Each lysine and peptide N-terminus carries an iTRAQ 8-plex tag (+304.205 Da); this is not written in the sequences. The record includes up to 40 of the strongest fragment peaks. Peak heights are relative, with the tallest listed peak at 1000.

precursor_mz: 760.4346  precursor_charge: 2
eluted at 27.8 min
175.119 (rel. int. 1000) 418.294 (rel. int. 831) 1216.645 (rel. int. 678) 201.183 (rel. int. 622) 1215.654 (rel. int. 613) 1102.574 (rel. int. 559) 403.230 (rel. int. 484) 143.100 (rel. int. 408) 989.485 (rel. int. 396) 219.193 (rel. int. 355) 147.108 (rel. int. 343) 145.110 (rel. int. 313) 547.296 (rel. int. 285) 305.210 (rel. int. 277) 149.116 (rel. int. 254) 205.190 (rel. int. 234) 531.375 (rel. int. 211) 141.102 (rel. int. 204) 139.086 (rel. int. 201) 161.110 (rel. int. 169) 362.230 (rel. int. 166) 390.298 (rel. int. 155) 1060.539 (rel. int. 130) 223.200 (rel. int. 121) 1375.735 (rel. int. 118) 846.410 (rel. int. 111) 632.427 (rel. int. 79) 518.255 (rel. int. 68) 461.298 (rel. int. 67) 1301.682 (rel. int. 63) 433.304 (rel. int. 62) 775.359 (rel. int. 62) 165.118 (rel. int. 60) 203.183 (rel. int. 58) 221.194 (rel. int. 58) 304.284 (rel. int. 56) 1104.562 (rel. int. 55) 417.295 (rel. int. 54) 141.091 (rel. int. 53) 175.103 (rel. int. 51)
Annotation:
y1 +R: 175.119
y3 +VE: 403.230
y4 +D: 518.255
y6 +QE: 775.359
y8 +TL: 989.485
y9 +I: 1102.574
b1 +I: 418.294
b2 +I: 531.375
b3 +T: 632.427
a1: 390.298
tag ion: 305.210
Hits:
  IITLQEDVER (confidence 0.99)
Modified residues: only the fixed ones
Calculated mass: 1518.8560 Da
Error: -0.9 ppm
Bonds covered: 7 of 9
Neutral mass: 1518.855 Da
Order taken from the database: Q5-E6, V8-E9

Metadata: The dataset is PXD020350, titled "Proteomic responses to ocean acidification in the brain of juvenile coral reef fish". Derived from Acanthochromis polyacanthus. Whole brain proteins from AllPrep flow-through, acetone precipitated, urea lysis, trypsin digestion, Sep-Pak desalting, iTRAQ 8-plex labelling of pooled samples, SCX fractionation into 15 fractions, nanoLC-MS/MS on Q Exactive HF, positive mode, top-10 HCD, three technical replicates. Sample conditions: material: whole brain; time: juvenile, 5 weeks old; extract: protein, tryptic peptides, SCX fractionated; mixed channels: control and elevated CO2 (short-term, long-term, inter-generational) for sensitive and tolerant parental phenotypes. Digested with trypsin. Instrument for these spectra: Q Exactive HF.